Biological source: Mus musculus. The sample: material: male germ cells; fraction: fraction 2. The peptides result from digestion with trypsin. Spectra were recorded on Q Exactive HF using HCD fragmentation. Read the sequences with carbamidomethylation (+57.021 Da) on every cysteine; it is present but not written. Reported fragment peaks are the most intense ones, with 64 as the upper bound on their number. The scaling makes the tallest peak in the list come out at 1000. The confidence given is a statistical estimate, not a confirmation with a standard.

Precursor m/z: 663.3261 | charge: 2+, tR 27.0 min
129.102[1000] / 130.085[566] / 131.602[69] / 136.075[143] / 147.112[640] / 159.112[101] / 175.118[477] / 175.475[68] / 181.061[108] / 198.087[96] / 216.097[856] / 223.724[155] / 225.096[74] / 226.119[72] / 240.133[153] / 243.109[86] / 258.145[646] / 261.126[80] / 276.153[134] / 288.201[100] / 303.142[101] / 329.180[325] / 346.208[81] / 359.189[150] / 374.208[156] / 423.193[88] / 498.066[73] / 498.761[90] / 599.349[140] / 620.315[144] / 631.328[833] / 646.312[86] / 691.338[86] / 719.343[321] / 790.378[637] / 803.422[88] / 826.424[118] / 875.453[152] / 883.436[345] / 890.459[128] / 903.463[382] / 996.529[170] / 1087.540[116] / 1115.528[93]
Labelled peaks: 129.102 -> y(1)-H2O, 130.085 -> y(1)-NH3, 136.075 -> Imm-Y, 147.112 -> y(1), 258.145 -> y(2)-H2O, 276.153 -> y(2), 303.142 -> b(2)-NH3, 359.189 -> y(3)-CH4SO, 631.328 -> p-CH4SO^2, 719.343 -> b(6), 790.378 -> b(7), 903.463 -> b(8)
Best hit: YRDNVAALM[+15.9949]EK [secure, 99%]
Mods: oxidation on M9
Theoretical neutral mass: 1324.6445 Da
Mass error: -5.2 ppm
Intensity explained: 53%
Bonds covered: 5 of 10
Protein: Serine/threonine-protein kinase VRK1 (Vrk1, Q80X41)
Organism: Mus musculus